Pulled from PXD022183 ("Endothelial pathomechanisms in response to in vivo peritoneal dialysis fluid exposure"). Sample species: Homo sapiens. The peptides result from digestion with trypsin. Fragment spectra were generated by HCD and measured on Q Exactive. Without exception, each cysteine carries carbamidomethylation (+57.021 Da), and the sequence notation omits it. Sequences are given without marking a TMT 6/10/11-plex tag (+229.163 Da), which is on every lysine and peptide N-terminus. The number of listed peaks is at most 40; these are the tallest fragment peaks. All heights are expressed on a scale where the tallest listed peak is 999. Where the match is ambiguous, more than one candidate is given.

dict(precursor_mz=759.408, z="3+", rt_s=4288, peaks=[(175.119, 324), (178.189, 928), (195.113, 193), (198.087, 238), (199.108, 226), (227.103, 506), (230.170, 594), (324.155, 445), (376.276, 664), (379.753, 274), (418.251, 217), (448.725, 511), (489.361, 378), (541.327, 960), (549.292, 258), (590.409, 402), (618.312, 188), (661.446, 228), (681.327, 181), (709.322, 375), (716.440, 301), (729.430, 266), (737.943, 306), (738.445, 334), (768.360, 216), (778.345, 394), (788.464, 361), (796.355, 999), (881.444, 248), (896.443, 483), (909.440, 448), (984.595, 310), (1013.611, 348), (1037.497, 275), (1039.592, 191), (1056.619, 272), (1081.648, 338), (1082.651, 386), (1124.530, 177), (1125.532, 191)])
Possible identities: {"TSMCSIQSAPPEPATLK": "confident, 99%"}
PTMs: only the fixed ones; Formula: C92[13C]8H168N22[15N]2O31S2; Calculated monoisotopic mass: 2275.1958 Da; Share of listed intensity explained: 66%; Backbone bonds with an ion: 14 of 16; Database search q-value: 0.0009; Species: Homo sapiens; Order taken from the database: T1-S2, P11-E12
Assigned peaks:
ion	m/z
y1	376.276
y2	489.361
y3	590.409
y4	661.446
y5²⁺	379.753
y7	984.595
y8	1081.648
y8²⁺	541.327
b2	418.251
b3	549.292
b4	709.322
b5	796.355
b6	909.440
b7	1037.497
b8	1124.530
b5-H2O	778.345
a4	681.327
a5	768.360
a6	881.444
internal PP	195.113
internal PE-CO	199.108
internal PE	227.103
internal PPE	324.155
cleaved tag	230.170
y8 iso1	1082.651
b8 iso1	1125.532